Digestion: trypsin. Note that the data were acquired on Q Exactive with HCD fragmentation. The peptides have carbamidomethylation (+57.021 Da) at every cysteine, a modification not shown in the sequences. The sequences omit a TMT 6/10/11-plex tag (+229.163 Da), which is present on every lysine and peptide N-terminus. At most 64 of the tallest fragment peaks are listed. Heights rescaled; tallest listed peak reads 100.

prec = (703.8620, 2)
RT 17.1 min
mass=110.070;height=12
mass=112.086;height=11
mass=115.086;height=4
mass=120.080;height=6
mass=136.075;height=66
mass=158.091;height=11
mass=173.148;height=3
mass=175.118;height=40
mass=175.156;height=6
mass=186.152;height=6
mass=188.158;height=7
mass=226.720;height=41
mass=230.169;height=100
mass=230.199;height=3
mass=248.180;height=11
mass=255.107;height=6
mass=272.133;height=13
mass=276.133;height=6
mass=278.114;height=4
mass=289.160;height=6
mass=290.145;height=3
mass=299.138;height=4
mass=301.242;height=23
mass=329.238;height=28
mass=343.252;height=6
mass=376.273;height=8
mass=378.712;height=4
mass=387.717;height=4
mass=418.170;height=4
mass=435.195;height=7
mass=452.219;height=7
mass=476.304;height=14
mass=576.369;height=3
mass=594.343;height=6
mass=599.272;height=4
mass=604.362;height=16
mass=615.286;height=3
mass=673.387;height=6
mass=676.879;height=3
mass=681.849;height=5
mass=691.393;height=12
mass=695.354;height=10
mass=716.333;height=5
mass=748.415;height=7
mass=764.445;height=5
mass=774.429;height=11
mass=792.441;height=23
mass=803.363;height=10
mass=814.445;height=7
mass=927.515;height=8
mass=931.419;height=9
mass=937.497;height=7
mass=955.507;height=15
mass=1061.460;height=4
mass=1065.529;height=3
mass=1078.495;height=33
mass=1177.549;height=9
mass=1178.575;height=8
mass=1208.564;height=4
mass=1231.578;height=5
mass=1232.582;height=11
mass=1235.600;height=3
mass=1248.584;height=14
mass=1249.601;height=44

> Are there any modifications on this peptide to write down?
No, nothing to report.

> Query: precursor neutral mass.
In daltons, 1405.709, from (m/z − 1.00728) × 2.

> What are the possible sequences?
VFQSTYYNR (99%)

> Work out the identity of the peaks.
Imm-R-NH3 112.086 | Imm-F 120.080 | Imm-Y 136.075 | y1-NH3 158.091 | y1 175.118 | intact tag 230.169 | y2-NH3 272.133 | internal-FQ 276.133 | internal-YN 278.114 | y2 289.160 | a1 301.242 | b1 329.238 | y3-NH3 435.195 | y3 452.219 | b2 476.304 | a3 576.369 | b3 604.362 | y4 615.286 | b4-H2O 673.387 | b4 691.393 | p-NH3++ 695.354 | y5 716.333 | a5 764.445 | b5-H2O 774.429 | b5 792.441 | y6 803.363 | a6 927.515 | y7 931.419 | b6-H2O 937.497 | b6 955.507 | y8-NH3 1061.460 | y8 1078.495